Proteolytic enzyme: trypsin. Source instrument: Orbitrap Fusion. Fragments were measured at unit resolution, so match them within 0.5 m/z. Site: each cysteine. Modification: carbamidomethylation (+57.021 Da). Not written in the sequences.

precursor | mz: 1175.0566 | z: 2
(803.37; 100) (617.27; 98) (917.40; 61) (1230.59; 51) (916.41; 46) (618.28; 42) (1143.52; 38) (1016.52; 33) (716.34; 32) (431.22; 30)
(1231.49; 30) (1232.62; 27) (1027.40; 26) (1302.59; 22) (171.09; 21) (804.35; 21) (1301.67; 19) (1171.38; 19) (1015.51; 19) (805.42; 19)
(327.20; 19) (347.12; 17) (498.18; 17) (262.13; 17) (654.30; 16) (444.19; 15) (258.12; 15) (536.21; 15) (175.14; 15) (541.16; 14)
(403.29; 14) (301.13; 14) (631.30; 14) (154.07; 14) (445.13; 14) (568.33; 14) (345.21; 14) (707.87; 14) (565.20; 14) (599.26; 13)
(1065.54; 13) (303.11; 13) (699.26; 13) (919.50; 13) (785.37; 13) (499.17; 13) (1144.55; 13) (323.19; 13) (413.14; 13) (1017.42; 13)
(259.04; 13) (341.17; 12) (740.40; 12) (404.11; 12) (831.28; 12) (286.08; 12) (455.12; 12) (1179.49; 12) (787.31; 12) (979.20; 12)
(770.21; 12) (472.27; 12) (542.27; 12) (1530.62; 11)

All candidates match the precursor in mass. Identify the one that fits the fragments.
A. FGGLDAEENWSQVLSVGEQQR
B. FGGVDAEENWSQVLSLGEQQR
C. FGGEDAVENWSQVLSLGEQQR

Answer: A, FGGLDAEENWSQVLSVGEQQR. Matching the b and y ions to the spectrum gives 12 for A, 8 for B and 8 for C.

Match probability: 0.99
Identified fragments:
ion	m/z
y1	175.14
b3	262.13
y2-17	286.08
y2	303.11
a4	347.12
y3-18	413.14
y3	431.22
b5-18	472.27
y5-18	599.26
y5	617.27
y5 isotope	618.28
y6	716.34
y7-18	785.37
y7	803.37
y7 isotope	804.35
y8	916.41
y9	1015.51
y10	1143.52
y10 isotope	1144.55
y11	1230.59
y11 isotope	1231.49
y13	1530.62